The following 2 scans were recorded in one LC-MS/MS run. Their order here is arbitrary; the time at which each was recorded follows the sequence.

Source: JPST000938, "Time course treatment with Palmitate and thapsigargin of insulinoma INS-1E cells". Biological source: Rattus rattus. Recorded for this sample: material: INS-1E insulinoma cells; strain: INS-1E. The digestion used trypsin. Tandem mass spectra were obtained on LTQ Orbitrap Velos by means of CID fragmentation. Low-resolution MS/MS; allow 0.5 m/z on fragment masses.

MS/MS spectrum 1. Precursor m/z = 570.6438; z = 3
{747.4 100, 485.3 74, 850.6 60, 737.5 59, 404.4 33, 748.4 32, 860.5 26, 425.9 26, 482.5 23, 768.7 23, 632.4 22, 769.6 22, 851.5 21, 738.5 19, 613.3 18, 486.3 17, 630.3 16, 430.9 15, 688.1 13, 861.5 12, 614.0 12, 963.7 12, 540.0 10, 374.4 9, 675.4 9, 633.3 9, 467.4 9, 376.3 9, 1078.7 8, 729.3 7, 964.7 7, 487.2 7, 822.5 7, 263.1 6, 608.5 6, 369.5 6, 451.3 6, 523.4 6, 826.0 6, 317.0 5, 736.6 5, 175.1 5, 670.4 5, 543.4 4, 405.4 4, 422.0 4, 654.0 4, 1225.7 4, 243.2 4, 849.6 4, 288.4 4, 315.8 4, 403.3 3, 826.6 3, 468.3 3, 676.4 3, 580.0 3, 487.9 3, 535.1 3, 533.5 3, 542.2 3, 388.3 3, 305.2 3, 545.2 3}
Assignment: [+304.2054]-VFGELLDM[+15.9949]PNVR (firm, 99%)
Peak assignments: y(1) 175.1 | y(3) 388.3 | y(4) 485.3 | y(4)++ 243.2 | y(5) 632.4 | y(6) 747.4 | y(6)++ 374.4 | y(7) 860.5 | y(7)++ 430.9 | y(11)++ 654.0 | b(1) 404.4 | b(3) 608.5 | b(4) 737.5 | b(5) 850.6 | b(5)++ 425.9 | b(6) 963.7 | b(6)++ 482.5 | b(7) 1078.7 | b(7)++ 540.0 | b(8) 1225.7 | b(8)++ 613.3 | b(11)++ 768.7 | y(4)-H2O 467.4 | a(1) 376.3 | a(2) 523.4 | b(1) 13C 405.4 | y(4) 13C 486.3 | y(5) 13C 633.3 | b(4) 13C 738.5 | y(6) 13C 748.4 | b(5) 13C 851.5 | y(7) 13C 861.5 | b(6) 13C 964.7
Eluted at 75.5 min

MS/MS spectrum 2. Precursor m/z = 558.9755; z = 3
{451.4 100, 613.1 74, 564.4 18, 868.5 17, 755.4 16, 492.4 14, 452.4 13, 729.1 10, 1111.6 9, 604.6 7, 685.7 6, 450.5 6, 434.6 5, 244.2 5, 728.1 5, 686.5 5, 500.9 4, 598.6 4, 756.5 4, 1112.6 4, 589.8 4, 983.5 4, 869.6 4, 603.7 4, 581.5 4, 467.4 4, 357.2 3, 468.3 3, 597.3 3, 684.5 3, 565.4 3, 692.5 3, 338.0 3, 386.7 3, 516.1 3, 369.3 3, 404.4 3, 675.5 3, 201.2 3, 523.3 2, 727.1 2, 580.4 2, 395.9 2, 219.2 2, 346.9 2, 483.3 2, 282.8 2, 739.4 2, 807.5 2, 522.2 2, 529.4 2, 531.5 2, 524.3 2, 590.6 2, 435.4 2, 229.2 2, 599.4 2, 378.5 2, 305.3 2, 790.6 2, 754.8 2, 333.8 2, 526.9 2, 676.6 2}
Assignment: [+304.2054]-M[+31.9898]ESALDQLK[+304.2054] (good, 90%)
Peak assignments: y(1) 451.4 | y(2) 564.4 | y(2)++ 282.8 | y(3) 692.5 | y(3)++ 346.9 | y(4) 807.5 | y(4)++ 404.4 | b(2) 597.3 | b(4) 755.4 | b(5) 868.5 | b(6) 983.5 | b(6)++ 492.4 | b(7) 1111.6 | b(8)++ 613.1 | y(3)-NH3 675.5 | b(6)-H2O++ 483.3 | y(1) 13C 452.4 | y(2) 13C 565.4 | b(4) 13C 756.5 | b(5) 13C 869.6 | b(7) 13C 1112.6
Eluted at 48.8 min